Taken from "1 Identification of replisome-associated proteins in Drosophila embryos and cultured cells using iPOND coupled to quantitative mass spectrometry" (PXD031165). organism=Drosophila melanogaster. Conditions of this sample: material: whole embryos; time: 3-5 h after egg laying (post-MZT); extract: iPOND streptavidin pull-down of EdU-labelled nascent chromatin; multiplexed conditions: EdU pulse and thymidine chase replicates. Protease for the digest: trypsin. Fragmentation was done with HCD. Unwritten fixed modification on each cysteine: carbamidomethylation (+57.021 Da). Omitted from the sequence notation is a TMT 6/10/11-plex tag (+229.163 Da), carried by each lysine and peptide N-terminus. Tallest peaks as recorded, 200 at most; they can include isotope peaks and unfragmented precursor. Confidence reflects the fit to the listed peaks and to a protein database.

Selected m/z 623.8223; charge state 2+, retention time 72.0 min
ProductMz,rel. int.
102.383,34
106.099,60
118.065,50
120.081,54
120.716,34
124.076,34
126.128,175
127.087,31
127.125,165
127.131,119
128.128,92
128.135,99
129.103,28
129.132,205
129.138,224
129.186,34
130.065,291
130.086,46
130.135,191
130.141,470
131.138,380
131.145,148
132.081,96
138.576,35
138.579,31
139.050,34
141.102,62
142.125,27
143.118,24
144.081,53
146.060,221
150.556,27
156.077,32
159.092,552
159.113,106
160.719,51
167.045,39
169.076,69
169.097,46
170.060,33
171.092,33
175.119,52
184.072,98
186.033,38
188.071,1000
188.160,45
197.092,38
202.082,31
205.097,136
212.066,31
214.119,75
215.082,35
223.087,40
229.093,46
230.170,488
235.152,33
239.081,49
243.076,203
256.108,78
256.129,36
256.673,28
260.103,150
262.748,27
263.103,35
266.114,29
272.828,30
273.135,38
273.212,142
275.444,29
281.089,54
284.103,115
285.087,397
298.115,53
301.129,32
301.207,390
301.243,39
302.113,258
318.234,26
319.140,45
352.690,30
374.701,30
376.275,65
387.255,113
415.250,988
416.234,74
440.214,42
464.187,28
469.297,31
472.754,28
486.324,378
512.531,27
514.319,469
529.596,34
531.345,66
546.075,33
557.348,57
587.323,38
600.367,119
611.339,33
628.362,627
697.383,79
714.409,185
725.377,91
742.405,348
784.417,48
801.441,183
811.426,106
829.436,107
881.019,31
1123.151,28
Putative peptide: ANVNNSVNW
How sure: 99%
Modified residues: only the fixed ones | Elemental formula: C51[13C]4H84N15[15N]O17 | Monoisotopic mass: 1245.6305 Da | Mass error: -0.4 ppm | Intensity explained: 61% | Bonds covered: 8 of 8 | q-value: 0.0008 | Specificity: one end was not made by the enzyme
Matched peaks: [(415.250, "b2"), (628.362, "b4"), (159.092, "Imm-W"), (230.170, "intact tag"), (130.141, "reporter ion"), (514.319, "b3"), (301.207, "b1"), (131.138, "reporter ion"), (486.324, "a3"), (742.405, "b5"), (302.113, "y2-NH3"), (129.138, "reporter ion"), (129.132, "reporter ion"), (130.135, "reporter ion"), (714.409, "a5"), (801.441, "a6"), (126.128, "reporter ion"), (127.125, "reporter ion"), (131.145, "reporter ion"), (273.212, "a1"), (205.097, "y1"), (127.131, "reporter ion"), (600.367, "a4"), (387.255, "a2"), (829.436, "b6"), (811.426, "b6-H2O"), (128.135, "reporter ion"), (184.072, "int NS-H2O"), (128.128, "reporter ion"), (725.377, "b5-NH3"), (214.119, "int NV"), (229.093, "int NN"), (319.140, "y2"), (611.339, "b4-NH3"), (301.129, "y2-H2O"), (202.082, "int NS")]